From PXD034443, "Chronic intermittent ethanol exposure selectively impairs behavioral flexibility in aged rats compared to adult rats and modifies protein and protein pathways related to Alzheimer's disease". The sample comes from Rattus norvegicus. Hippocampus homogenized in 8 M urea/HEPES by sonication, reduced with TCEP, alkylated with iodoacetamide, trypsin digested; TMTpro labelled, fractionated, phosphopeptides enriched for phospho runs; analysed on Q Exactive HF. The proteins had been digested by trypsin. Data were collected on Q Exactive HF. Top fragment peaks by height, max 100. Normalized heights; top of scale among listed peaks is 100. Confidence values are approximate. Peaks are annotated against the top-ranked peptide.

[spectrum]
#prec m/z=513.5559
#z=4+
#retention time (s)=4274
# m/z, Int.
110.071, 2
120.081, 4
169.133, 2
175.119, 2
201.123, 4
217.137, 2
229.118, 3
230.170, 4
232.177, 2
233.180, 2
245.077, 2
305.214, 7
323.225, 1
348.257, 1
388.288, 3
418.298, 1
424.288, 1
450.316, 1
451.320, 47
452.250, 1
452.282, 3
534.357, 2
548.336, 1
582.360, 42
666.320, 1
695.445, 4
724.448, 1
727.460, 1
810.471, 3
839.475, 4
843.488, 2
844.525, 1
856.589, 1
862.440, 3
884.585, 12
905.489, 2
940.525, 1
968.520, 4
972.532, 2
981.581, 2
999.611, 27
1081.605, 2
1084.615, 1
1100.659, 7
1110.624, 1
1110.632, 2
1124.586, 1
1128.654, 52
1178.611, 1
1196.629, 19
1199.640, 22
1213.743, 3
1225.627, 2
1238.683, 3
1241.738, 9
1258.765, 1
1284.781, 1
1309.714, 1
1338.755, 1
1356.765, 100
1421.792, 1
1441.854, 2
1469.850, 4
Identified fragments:
1356.77 b6
1128.65 b4
451.32 y1
582.36 y2
999.61 b3
884.59 b2
1241.74 b5
1100.66 a4
305.21 intact tag
201.12 internal LD-CO
695.45 y3
1469.85 b7
120.08 imm. F
452.28 b1
1213.74 a5
810.47 y4
229.12 internal LD
245.08 internal DE
1441.85 a7
1338.76 b6-H2O
856.59 a2
548.34 internal K[TMTpro]D
424.29 a1
Best hit: [TMTpro]-FK[TMTpro]DELDIMK[TMTpro] - confident
Modifications: a TMTpro tag on the N-terminus, a TMTpro tag on K2 and a TMTpro tag on K9 | Elemental formula: C75[13C]21H158N14[15N]6O25S | Precursor mass error: -0.5 ppm | Share of listed intensity explained: 76% | Backbone bonds with an ion: 8 of 8 | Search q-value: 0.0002